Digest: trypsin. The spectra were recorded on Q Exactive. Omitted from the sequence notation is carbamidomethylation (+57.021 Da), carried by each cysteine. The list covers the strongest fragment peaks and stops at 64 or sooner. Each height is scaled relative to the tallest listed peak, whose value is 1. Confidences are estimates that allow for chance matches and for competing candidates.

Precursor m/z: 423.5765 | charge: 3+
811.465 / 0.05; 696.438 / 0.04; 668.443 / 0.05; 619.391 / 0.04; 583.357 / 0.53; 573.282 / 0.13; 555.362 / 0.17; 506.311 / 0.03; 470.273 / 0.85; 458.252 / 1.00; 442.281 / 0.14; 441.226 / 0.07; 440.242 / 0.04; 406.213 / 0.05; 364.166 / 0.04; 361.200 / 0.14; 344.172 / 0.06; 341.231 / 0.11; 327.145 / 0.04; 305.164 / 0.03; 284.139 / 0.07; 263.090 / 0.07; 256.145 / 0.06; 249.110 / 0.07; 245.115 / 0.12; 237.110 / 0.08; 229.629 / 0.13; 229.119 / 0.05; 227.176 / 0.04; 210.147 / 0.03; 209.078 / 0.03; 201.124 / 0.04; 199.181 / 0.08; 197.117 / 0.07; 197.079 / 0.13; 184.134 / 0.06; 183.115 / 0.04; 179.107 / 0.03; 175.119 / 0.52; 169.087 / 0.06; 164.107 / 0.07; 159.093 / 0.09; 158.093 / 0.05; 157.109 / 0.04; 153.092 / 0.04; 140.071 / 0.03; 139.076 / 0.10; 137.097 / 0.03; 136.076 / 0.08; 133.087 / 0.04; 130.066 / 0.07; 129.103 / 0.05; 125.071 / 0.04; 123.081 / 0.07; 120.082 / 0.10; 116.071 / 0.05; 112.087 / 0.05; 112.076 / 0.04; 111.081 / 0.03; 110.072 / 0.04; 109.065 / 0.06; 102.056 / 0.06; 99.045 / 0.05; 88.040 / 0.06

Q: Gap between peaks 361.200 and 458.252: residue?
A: The step is 97.052; proline (P) has residue mass 97.053 and matches it.

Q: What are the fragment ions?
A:
mz,ion
88.040,imm. D
102.056,imm. E
112.087,imm. R-NH3
157.109,y1-H2O
158.093,y1-NH3
159.093,imm. W
175.119,y1
199.181,int. LL-CO
201.124,int. LD-CO
227.176,int. LL
229.119,int. LD
229.629,y3²⁺
256.145,int. PW-CO
284.139,int. PW
341.231,b3
344.172,y2-NH3
361.200,y2
440.242,y3-H2O
441.226,y3-NH3
442.281,a4
458.252,y3
470.273,b4
555.362,a5
573.282,y4
583.357,b5
668.443,a6
696.438,b6
811.465,b7

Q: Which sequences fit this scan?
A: RLAELLDPWR - very high

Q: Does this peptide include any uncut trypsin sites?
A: Cleavage was missed after R1, for a total of 1.